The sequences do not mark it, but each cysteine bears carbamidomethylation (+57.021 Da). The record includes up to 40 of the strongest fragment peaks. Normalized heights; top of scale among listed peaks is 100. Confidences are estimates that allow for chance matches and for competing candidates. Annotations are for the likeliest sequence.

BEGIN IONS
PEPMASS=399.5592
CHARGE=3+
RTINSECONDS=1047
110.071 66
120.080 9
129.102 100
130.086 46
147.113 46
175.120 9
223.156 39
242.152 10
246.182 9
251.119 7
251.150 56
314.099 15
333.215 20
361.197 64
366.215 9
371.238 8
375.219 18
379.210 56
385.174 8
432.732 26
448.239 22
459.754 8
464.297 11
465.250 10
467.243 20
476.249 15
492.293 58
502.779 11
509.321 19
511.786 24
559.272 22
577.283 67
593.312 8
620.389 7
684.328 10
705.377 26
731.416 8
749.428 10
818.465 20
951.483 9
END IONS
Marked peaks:
m/z 147.11: y1 +K
m/z 246.18: y2 +V
m/z 333.22: y3 +S
m/z 448.24: y4 +D
m/z 577.28: y5 +E
m/z 705.38: y6 +K
m/z 818.47: y7 +L
m/z 251.15: b2 +HL
m/z 379.21: b3 +Q
m/z 492.29: b4 +L
m/z 620.39: b5 +K
m/z 749.43: b6 +E
m/z 375.22: b6 2+
m/z 432.73: b7 2+ +D
m/z 951.48: b8 +S
m/z 476.25: b8 2+
m/z 129.10: y1-H2O
m/z 130.09: y1-NH3
m/z 559.27: y5-H2O
m/z 465.25: y8-NH3 2+
m/z 361.20: b3-H2O
m/z 731.42: b6-H2O
m/z 366.22: b6-H2O 2+
m/z 467.24: b8-H2O 2+
m/z 223.16: a2
m/z 464.30: a4
m/z 242.15: int(LQ)
m/z 110.07: imm. H
Ranking: {"HLQLKEDSVK": 0.99}
Molecular formula: C52H89N15O17 | Calculated mass: 1195.6561 Da | Explained intensity: 87% | Backbone bonds with an ion: 8 of 9 | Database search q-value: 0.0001 | Observed mass: 1195.656 Da

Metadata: Sample organism: Rattus norvegicus. Digest: trypsin. Fragmentation was carried out by HCD, with Orbitrap Exploris 480 as the instrument.